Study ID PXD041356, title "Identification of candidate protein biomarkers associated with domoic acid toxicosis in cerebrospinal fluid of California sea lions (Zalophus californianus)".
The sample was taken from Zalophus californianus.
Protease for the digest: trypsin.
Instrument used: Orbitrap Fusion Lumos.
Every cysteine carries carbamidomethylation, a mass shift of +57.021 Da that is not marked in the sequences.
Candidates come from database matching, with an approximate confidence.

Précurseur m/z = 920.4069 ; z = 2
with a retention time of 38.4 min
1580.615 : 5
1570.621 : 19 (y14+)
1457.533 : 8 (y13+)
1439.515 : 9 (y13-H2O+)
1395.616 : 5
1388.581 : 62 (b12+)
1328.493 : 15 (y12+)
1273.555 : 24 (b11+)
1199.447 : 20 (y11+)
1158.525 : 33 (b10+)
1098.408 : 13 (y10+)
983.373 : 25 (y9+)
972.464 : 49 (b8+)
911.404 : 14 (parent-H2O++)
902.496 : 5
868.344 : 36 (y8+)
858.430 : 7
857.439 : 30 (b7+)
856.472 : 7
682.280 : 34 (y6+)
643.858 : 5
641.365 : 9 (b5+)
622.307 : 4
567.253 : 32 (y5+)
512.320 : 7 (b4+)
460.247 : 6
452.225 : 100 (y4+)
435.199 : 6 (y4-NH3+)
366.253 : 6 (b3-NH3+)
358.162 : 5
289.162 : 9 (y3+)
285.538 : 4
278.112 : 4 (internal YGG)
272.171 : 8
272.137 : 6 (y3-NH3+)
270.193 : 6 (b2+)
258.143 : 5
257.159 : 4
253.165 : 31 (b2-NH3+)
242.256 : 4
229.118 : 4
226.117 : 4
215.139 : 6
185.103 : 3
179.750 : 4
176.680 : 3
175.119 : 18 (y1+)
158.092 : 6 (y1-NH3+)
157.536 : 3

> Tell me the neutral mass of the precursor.
1838.799 Da, obtained as 2 × (m/z − 1.00728).

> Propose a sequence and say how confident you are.
IRLEETDDADDDYGGR
Est. probability: 99%

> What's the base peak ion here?
m/z 452.225, ion y4+, the last 4 residues (YGGR), charge 1+.

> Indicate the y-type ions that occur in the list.
y1, y3, y4, y5, y6, y8, y9, y10, y11, y12, y13 and y14.

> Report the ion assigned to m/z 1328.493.
At m/z 1328.493: y12+, corresponding to the last 12 residues (ETDDADDDYGGR), charge 1+.

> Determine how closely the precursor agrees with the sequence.
+4.0 ppm, based on a calculated m/z of 920.4032.